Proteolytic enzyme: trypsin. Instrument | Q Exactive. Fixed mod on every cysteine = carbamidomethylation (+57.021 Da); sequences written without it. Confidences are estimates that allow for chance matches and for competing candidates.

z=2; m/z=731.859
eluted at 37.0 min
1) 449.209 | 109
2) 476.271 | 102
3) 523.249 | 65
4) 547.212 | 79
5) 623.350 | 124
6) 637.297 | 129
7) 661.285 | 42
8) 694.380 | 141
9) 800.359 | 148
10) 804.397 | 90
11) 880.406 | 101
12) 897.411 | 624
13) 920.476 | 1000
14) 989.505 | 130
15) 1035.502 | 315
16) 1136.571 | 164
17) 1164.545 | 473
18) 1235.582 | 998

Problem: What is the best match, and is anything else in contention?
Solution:
1. NLAEDPEAFSELK (secure)

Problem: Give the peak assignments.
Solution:
m/z 476.271: y4
m/z 694.380: y6
m/z 920.476: y8
m/z 1035.502: y9
m/z 1164.545: y10
m/z 1235.582: y11
m/z 661.285: internal PEAFSE

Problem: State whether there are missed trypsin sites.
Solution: No.